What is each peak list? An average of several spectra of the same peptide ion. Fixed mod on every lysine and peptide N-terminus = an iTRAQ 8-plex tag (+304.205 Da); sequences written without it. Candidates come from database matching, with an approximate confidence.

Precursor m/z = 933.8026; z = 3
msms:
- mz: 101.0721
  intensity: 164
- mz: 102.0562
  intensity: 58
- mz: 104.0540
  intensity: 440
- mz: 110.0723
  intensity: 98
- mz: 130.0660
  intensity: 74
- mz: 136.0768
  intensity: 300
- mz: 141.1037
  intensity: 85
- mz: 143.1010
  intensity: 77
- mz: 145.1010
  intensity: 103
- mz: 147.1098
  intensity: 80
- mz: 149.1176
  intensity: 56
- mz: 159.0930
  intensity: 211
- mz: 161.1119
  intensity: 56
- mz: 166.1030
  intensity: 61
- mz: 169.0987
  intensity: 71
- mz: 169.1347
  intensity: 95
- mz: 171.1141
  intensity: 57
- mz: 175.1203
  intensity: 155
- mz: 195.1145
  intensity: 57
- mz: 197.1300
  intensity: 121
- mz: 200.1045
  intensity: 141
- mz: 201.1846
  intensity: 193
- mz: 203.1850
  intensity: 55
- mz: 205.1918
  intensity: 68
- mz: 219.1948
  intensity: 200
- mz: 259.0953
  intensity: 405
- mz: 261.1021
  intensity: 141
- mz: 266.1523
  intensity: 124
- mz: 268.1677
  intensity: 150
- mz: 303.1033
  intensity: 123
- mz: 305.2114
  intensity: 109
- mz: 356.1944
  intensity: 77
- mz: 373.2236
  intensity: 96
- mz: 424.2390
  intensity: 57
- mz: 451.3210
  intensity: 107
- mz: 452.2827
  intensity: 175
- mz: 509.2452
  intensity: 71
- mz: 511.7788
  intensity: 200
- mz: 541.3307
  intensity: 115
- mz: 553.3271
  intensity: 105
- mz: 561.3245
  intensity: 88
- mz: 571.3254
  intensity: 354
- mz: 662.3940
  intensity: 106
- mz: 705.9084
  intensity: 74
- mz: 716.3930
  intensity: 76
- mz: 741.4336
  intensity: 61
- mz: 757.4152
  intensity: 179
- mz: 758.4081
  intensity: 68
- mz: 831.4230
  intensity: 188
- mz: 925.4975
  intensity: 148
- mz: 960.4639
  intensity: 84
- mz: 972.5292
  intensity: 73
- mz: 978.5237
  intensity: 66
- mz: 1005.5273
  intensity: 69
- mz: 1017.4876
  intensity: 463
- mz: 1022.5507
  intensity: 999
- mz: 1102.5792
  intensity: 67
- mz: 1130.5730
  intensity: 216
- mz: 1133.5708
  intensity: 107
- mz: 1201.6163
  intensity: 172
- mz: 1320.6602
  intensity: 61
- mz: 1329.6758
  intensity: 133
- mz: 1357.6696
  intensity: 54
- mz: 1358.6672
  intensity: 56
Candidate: FTYDEGLAQLYGDPPAWPTPTR
Match probability: 99%
Modifications: only the fixed ones
Chemical formula: C123[13C]7H187N30[15N]O38
Calculated mass: 2798.3859 Da
Intensity explained: 61%
Backbone bonds with an ion: 16 of 21
Species: Escherichia coli
Order not shown by the fragments: Y11-D13, P15-A16, P18-T19, P20-T21
Peak labels:
101.07  immonium Q
102.06  immonium E
136.08  immonium Y
141.10  internal-PA-28
159.09  immonium W
169.10  internal-PA
171.11  internal-GL
175.12  y1
195.11  internal-PP
200.10  internal-AQ
266.15  internal-PPA
305.21  whole tag
356.19  y3-17
373.22  y3
452.28  b1
511.78  y9^2
553.33  b2
571.33  y5
716.39  b3
757.42  y6
758.41  y6+i
831.42  b4
925.50  y8
960.46  b5
1005.53  y9-17
1017.49  b6
1022.55  y9
1102.58  a7
1130.57  b7
1201.62  b8
1329.68  b9
1357.67  y12
1358.67  y12+i

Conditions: Source organism: Escherichia coli. The peptide ions were fragmented by HCD.